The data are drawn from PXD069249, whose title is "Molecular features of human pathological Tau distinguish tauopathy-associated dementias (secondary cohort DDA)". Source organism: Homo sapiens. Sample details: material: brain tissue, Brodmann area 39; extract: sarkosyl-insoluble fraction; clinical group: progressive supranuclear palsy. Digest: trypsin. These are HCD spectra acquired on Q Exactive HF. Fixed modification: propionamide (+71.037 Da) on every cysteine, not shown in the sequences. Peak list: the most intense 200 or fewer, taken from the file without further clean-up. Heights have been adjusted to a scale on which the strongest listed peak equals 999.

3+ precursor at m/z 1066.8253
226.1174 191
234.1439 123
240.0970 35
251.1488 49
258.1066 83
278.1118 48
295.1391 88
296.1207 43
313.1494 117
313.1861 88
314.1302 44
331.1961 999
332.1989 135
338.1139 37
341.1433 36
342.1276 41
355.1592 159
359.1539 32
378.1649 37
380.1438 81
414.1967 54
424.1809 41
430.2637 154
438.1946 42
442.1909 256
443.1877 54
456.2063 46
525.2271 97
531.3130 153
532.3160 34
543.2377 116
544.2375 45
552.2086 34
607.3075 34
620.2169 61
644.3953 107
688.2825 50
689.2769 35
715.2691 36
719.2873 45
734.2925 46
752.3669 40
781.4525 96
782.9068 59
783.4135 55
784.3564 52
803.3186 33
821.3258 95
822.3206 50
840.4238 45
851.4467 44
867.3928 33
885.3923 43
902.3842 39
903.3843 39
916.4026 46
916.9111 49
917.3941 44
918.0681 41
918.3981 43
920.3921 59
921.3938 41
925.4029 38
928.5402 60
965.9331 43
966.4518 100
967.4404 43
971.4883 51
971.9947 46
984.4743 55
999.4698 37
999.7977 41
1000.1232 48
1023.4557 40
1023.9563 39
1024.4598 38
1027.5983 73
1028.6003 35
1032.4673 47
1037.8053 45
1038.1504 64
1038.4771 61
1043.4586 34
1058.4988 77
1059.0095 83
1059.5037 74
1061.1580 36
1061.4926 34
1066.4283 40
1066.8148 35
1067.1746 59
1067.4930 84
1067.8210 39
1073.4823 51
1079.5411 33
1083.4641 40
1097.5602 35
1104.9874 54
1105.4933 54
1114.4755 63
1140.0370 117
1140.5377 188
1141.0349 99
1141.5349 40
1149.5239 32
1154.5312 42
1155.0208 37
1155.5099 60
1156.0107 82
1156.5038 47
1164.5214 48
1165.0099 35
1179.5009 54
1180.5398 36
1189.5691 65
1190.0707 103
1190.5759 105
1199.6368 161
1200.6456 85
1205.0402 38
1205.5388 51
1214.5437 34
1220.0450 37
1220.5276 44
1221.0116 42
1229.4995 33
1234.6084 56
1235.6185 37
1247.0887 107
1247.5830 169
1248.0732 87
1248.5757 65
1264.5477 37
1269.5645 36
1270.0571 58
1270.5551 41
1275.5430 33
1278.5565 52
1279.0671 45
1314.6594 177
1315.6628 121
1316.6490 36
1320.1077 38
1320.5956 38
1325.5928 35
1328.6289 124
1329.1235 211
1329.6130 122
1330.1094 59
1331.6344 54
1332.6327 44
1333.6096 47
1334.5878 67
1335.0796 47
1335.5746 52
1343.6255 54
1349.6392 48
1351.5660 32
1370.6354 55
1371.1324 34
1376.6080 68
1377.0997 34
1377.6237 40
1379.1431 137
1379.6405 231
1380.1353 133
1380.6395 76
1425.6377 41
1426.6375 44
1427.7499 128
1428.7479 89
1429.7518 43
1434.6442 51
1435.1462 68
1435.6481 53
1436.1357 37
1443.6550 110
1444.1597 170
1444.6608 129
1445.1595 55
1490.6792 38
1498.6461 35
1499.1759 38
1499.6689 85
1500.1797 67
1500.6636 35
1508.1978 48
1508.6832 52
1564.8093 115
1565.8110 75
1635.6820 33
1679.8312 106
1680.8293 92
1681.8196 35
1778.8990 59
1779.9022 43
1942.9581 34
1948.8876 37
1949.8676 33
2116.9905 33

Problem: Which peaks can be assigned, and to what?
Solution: y2 (234.1439) | y3 (331.1961) | y4 (430.2637) | y5 (531.3130) | y6 (644.3953) | y7 (781.4525) | y9 (1027.5983) | y11 (1199.6368) | y12 (1314.6594) | y13 (1427.7499) | y14 (1564.8093) | y14^2 (782.9068) | y15 (1679.8312) | y15^2 (840.4238) | y16 (1778.8990) | y17^2 (971.4883) | y18^2 (1058.4988) | y19^2 (1140.0370) | y20^2 (1189.5691) | y21^2 (1247.0887) | y22^2 (1328.6289) | y23^2 (1379.1431) | y24^2 (1443.6550) | b3 (313.1494) | b4 (442.1909) | b5 (543.2377) | b7 (821.3258) | b8 (920.3921) | b9 (1083.4641) | b22^2 (1334.5878) | b24^2 (1434.6442) | y3-18 (313.1861) | y22-17^2 (1320.1077) | y23-17^2 (1370.6354) | y25-17^2 (1499.1759) | b3-18 (295.1391) | b3-17 (296.1207) | b4-18 (424.1809) | b5-18 (525.2271) | b6-18 (688.2825) | b6-17 (689.2769) | b7-18 (803.3186) | b8-18 (902.3842) | b22-18^2 (1325.5928) | b23-17^2 (1376.6080) | b24-18^2 (1425.6377) | a4 (414.1967) | prec-17^3 (1061.1580) | internal PQ (226.1174) | internal QE-18 (240.0970) | internal HL (251.1488) | internal QE (258.1066) | internal YC (338.1139) | internal QET-18 (341.1433) | internal PQE (355.1592) | internal QET (359.1539) | internal YDV (378.1649) | internal TYD (380.1438) | internal PQET (456.2063) | internal DVYC (552.2086) | internal PQETYD (734.2925) | y3 isotope (332.1989) | y5 isotope (532.3160) | b5 isotope (544.2375) | y14^2 isotope (783.4135) | b8-18 isotope (903.3843) | b8 isotope (921.3938) | y17^2 isotope (971.9947) | y9 isotope (1028.6003) | y18^2 isotope (1059.0095) | y18^2 2nd isotope (1059.5037) | prec-17^3 isotope (1061.4926) | y19^2 isotope (1140.5377) | y19^2 2nd isotope (1141.0349) | y19^2 3rd isotope (1141.5349) | y20^2 isotope (1190.0707) | y20^2 2nd isotope (1190.5759) | y11 isotope (1200.6456) | y21^2 isotope (1247.5830) | y12 isotope (1315.6628) | y22^2 isotope (1329.1235) | b22^2 isotope (1335.0796) | b22^2 2nd isotope (1335.5746) | y23-17^2 isotope (1371.1324) | b23-17^2 isotope (1377.0997) | y23^2 isotope (1379.6405) | y23^2 2nd isotope (1380.1353) | y23^2 3rd isotope (1380.6395) | y13 isotope (1428.7479) | y13 2nd isotope (1429.7518) | b24^2 isotope (1435.1462) | b24^2 2nd isotope (1435.6481) | y24^2 isotope (1444.1597) | y24^2 2nd isotope (1444.6608) | y24^2 3rd isotope (1445.1595) | y25-17^2 isotope (1499.6689) | y25-17^2 2nd isotope (1500.1797) | y14 isotope (1565.8110) | y15 isotope (1680.8293) | y15 2nd isotope (1681.8196) | y16 isotope (1779.9022)

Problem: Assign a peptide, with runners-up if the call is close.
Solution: SPQETYDVYCYVDHLDGDVFHLTVPSK (secure, 99%)